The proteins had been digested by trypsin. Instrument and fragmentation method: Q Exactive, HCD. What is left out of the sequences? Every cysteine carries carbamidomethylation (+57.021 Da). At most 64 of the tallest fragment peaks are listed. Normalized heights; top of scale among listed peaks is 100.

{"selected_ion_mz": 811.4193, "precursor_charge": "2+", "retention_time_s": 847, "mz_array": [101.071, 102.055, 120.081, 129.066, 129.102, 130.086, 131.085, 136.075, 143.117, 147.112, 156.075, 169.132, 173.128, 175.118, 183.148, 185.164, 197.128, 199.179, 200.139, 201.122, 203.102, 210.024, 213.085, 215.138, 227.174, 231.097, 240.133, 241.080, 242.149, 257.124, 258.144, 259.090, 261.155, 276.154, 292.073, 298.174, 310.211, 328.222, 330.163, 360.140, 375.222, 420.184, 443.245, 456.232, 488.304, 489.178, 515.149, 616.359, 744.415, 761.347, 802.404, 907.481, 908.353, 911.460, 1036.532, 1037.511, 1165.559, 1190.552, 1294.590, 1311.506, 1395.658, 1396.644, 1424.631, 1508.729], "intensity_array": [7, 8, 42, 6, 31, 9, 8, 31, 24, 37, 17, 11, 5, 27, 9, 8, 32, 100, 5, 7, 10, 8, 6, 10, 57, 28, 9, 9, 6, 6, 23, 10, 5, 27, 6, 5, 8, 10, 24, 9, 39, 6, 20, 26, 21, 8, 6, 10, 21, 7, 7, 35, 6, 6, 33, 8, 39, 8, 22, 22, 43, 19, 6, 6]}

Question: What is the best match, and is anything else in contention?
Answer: ILTEEEYQQIVEK
Confidence: 99%

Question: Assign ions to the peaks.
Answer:
- 101.071: imm(Q)
- 102.055: imm(E)
- 129.102: y1-18
- 130.086: y1-17
- 136.075: imm(Y)
- 147.112: y1
- 197.128: internal LT-18
- 199.179: a2
- 203.102: internal TE-28
- 213.085: internal TE-18
- 215.138: internal LT
- 227.174: b2
- 231.097: internal TE
- 241.080: internal EE-18
- 242.149: internal QI
- 257.124: internal QQ
- 258.144: y2-18
- 259.090: internal EE
- 276.154: y2
- 310.211: b3-18
- 328.222: b3
- 360.140: internal TEE
- 375.222: y3
- 420.184: internal YQQ
- 488.304: y4
- 489.178: internal TEEE
- 616.359: y5
- 744.415: y6
- 802.404: parent-18(2+)
- 907.481: y7
- 1036.532: y8
- 1165.559: y9
- 1294.590: y10
- 1395.658: y11
- 1508.729: y12

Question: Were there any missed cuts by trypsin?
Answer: None.

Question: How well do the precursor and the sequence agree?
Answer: The deviation from the calculated m/z of 811.4196 is -0.4 ppm.